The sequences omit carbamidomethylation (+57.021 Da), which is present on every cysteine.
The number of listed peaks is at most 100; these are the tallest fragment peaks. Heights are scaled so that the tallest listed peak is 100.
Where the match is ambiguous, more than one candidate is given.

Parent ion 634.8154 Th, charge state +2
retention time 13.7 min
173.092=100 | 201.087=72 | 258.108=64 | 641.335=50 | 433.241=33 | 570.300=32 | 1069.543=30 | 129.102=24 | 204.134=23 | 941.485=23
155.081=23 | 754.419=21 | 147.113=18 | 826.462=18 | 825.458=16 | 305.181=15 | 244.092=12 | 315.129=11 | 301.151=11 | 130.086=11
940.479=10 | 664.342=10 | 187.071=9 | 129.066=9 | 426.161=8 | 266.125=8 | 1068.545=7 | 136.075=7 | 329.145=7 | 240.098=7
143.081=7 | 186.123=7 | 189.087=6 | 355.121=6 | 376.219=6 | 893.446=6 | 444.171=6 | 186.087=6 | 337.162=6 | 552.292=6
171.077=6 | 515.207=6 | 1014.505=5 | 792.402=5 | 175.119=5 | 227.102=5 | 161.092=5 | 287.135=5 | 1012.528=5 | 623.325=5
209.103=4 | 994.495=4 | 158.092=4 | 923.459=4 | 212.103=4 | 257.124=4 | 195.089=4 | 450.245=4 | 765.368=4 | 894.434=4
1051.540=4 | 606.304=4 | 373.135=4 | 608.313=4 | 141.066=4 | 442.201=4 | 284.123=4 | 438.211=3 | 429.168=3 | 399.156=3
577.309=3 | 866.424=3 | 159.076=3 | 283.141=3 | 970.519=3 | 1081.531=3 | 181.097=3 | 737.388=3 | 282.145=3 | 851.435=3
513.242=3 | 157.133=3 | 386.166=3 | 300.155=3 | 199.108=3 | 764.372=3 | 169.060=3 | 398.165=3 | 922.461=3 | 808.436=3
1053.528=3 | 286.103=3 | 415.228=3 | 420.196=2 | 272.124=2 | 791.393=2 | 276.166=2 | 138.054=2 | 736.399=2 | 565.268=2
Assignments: 147.113 [y(1)] | 204.134 [y(2)] | 305.181 [y(3)] | 376.219 [y(4)] | 433.241 [y(5)] | 570.300 [y(6)] | 641.335 [y(7)] | 754.419 [y(8)] | 825.458 [y(9)] | 940.479 [y(10)] | 1068.545 [y(12)] | 201.087 [b(2)] | 258.108 [b(3)] | 329.145 [b(4)] | 444.171 [b(5)] | 515.207 [b(6)] | 129.102 [y(1)-H2O] | 130.086 [y(1)-NH3] | 186.123 [y(2)-H2O] | 415.228 [y(5)-H2O] | 552.292 [y(6)-H2O] | 623.325 [y(7)-H2O] | 737.388 [y(8)-NH3] | 808.436 [y(9)-NH3] | 923.459 [y(10)-NH3] | 994.495 [y(11)-NH3] | 240.098 [b(3)-H2O] | 426.161 [b(5)-H2O] | 173.092 [a(2)] | 301.151 [a(4)] | 129.066 [int. GA] | 141.066 [int. TG-H2O] | 159.076 [int. TG] | 169.060 [int. EG-H2O] | 187.071 [int. EG] | 195.089 [int. HG] | 209.103 [int. AH] | 244.092 [int. GAD] | 266.125 [int. AHG] | 287.135 [int. GATG] | 300.155 [int. DAI] | 315.129 [int. GADA] | 337.162 [int. AHGA] | 373.135 [int. EGAD]
Proposed peptide: AEGADAIAHGATGK
Match probability: 99%
Modifications: none; Elemental formula: C52H85N17O20; Monoisotopic mass: 1267.6157 Da; Intensity explained: 69%; Bonds covered: 12 of 13; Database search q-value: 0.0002; Neutral mass: 1267.616 Da; Stretches of unproven order: A1-E2

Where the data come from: The digestion used trypsin. The instrument was Q Exactive HF, and the fragmentation method was HCD.